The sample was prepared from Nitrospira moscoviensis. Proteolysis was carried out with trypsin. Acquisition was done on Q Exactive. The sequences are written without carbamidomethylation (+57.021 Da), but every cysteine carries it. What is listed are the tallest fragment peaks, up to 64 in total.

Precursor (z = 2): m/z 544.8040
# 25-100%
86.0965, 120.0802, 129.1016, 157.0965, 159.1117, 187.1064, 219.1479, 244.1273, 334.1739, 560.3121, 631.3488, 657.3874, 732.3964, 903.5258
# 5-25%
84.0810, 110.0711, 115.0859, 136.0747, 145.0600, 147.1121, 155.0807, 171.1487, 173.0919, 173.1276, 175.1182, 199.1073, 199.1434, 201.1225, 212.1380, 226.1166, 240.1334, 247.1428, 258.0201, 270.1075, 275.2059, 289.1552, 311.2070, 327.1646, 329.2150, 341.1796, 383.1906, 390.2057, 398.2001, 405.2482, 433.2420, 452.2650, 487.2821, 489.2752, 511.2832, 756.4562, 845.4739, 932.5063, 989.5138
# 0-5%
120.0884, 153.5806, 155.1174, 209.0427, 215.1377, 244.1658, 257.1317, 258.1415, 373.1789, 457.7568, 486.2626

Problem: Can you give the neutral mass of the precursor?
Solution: 1087.593 Da, from (m/z − 1.00728) × 2.

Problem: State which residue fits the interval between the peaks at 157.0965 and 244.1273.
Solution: The gap comes to 87.0308. The residue that fits is serine (S), residue mass 87.0320.

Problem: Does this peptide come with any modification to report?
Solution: The answer is no.

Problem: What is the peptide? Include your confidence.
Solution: VGSLTAAVTNR (prob. 0.99)

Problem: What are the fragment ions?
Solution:
- 86.10: L/I immonium
- 129.10: a2+
- 157.10: b2+
- 175.12: y1+
- 226.12: b3-H2O+
- 240.13: GSL-H2O internal
- 244.13: b3+
- 258.14: GSL internal
- 373.18: y3-NH3+
- 390.21: y3+
- 457.76: y9-H2O++
- 486.26: y10-H2O++
- 489.28: y4+
- 511.28: b6-H2O+
- 560.31: y5+
- 631.35: y6+
- 732.40: y7+
- 845.47: y8+
- 932.51: y9+
Apparently also in the isolation window: SVFVIGPDKK [z=2] - y1+ 147.11, b2+ 187.11, y2+ 275.21, b3+ 334.17, b4+ 433.24, y4+ 487.28, y6+ 657.39, y7+ 756.46, y8+ 903.53